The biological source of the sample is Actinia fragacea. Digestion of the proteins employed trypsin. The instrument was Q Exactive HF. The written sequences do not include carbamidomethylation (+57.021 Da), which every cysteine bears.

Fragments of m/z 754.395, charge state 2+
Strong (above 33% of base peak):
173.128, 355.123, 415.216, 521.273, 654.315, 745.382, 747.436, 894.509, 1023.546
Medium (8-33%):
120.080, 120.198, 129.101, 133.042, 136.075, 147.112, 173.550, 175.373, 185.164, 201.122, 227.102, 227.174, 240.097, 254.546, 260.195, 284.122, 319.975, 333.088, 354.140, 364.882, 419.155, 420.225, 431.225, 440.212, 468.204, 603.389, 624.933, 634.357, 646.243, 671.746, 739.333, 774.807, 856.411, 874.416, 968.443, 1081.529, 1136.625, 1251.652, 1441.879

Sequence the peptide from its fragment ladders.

Charge 2+ and m/z 754.395 put the neutral mass of the precursor at 1506.775 Da.

y ladder (C-terminus first), start = water + proton (19.018):
y1 147.112: +128.094 = K
y2 260.195: +113.083 = L/I
y3 420.225: +160.030 = C(+57.02)
y4 521.273: +101.048 = T
y5 634.357: +113.084 = L/I
y6 747.436: +113.079 = L/I
y7 894.509: +147.073 = F
y8 1023.546: +129.037 = E
y9 1136.625: +113.079 = L/I
y10 1251.652: +115.027 = D
End of the y ladder to MH+: 256.13 = tentatively Q + Q

What the steps support is {256.13}DLEFLLTCLK; they leave the rest open. Read L as L or I.

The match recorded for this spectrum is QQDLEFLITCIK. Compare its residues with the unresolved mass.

256.13 Da is QQ, whose residues add up to 256.117.
Its calculated mass is 1506.775 Da, and the precursor gives 1506.775.

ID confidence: 0.99
Fragment ions: 355.123 b3-NH3; 521.273 y4; 894.509 y7; 745.382 p-H2O++; 747.436 y6; 1023.546 y8; 420.225 y3; 1251.652 y10; 240.097 b2-NH3; 147.112 y1; 634.357 y5; 129.101 y1-H2O; 468.204 b4-NH3; 120.080 Imm-F; 1136.625 y9; 856.411 b7-H2O; 133.042 Imm-C(cam); 354.140 b3-H2O; 227.174 internal LI; 260.195 y2; 874.416 b7